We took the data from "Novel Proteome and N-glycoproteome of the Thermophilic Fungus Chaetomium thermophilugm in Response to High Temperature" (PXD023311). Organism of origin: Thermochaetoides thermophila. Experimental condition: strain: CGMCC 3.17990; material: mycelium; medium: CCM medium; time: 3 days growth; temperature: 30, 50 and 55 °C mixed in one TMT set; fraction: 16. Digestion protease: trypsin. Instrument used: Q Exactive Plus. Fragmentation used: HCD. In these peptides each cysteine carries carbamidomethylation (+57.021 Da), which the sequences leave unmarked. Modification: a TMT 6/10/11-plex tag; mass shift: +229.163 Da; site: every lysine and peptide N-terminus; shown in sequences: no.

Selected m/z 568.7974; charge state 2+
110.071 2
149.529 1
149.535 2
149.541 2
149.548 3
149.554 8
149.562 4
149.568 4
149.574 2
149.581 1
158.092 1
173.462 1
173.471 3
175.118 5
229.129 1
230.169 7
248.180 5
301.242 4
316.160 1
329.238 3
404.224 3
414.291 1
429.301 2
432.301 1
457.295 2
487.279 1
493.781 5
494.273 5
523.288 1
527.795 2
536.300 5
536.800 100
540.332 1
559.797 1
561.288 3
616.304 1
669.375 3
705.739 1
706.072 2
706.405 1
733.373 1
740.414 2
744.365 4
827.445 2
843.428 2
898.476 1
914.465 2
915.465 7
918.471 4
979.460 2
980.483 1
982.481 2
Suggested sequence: VQM[Oxidation]EASAR (0.90)
PTMs: oxidation on M3
Chemical formula: C43[13C]4H82N13[15N]O16S
Calculated monoisotopic mass: 1135.5858 Da
Precursor error: -4.9 ppm
Order not shown by the fragments: M3-E4, A5-A7
What each peak is:
110.071 2 unknown
149.529 1 unknown
149.535 2 unknown
149.541 2 unknown
149.548 3 unknown
149.554 8 unknown
149.562 4 unknown
149.568 4 unknown
149.574 2 unknown
149.581 1 unknown
158.092 1 y1-NH3
173.462 1 unknown
173.471 3 unknown
175.118 5 y1
229.129 1 y2-NH3
230.169 7 whole tag
248.180 5 unknown
301.242 4 a1
316.160 1 y3-NH3
329.238 3 b1
404.224 3 y4
414.291 1 unknown
429.301 2 a2
432.301 1 unknown
457.295 2 b2
487.279 1 unknown
493.781 5 unknown
494.273 5 unknown
523.288 1 unknown
527.795 2 unknown
536.300 5 unknown
536.800 100 parent-CH4SO++
540.332 1 b3-CH4SO
559.797 1 parent-H2O++
561.288 3 unknown
616.304 1 y6-CH4SO
669.375 3 b4-CH4SO
705.739 1 unknown
706.072 2 unknown
706.405 1 unknown
733.373 1 b4
740.414 2 b5-CH4SO
744.365 4 y7-CH4SO
827.445 2 b6-CH4SO
843.428 2 unknown
898.476 1 b7-CH4SO
914.465 2 unknown
915.465 7 unknown
918.471 4 unknown
979.460 2 unknown
980.483 1 unknown
982.481 2 unknown